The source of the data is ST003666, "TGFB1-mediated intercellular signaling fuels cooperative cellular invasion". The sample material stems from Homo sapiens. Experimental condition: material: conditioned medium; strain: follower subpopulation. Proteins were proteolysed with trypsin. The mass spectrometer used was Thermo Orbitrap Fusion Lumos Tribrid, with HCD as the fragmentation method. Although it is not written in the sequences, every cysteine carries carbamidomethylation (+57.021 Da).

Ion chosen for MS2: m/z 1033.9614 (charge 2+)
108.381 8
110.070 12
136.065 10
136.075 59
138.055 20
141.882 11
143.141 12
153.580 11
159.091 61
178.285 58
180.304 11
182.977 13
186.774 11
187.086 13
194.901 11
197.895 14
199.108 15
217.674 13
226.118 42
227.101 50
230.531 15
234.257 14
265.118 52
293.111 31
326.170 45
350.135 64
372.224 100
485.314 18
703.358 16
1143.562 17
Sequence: YEGWPEVVEM[Oxidation]EGCIPQK
Estimated confidence: strong
Molecular formula: C91H135N21O30S2; Theoretical neutral mass: 2065.9125 Da; Mass error: -2.1 ppm; Intensity explained: 65%; Bond coverage: 4 of 16; Protein match: Protein FAM3C (FAM3C, Q92520); Position in protein: 209-225; Residues the ladder does not order: Y1-E2, W4-C13, P15-K17
Ions assigned: 372.224 (y3), 485.314 (y4), 293.111 (b2), 350.135 (b3), 265.118 (a2), 199.108 (int PE-CO), 226.118 (int PQ), 227.101 (int PE), 326.170 (int PEV), 136.075 (immonium Y), 159.091 (immonium W)